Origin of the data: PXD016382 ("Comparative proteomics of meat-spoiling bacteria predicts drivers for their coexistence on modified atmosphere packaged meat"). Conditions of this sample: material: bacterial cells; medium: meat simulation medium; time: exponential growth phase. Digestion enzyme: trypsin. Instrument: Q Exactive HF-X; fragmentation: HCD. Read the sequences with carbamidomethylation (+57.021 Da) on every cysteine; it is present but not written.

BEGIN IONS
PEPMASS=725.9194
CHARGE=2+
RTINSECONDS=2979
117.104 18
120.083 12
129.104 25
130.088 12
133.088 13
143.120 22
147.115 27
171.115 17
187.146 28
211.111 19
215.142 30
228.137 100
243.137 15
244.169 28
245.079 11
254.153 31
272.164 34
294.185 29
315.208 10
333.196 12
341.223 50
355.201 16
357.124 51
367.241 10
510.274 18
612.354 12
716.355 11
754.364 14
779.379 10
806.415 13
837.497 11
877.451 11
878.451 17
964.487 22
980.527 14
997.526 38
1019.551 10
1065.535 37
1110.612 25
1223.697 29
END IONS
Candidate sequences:
1. VQLICTLIHEPK [99%]
Mods: only the fixed ones
Elemental formula: C65H111N17O18S
Calculated monoisotopic mass: 1449.8014 Da
Precursor error: +15.8 ppm
Intensity explained: 51%
Bonds covered: 7 of 11
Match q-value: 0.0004
Protein match: ABC transporter ATP-binding protein (RAK27_06875, A0AAW9K7X0)
Position in protein: 138-149
Protein's organism: Carnobacterium maltaromaticum
Residues whose order the peaks leave open: V1-Q2, T6-I8, H9-E10
Fragment matches:
129.104,y1-H2O
130.088,y1-NH3
147.115,y1
187.146,int. TL-CO
211.111,b2-NH3
215.142,int. TL
228.137,b2
244.169,y2
341.223,b3
355.201,y3-H2O
510.274,y4
612.354,y10++
837.497,y7
997.526,y8
1110.612,y9
1223.697,y10
Looks chimeric with: GITITSAATTAEWK [z=2] - b2 171.115, b3 272.164, y2 333.196, y7 806.415, y8 877.451, y9 964.487, y10 1065.535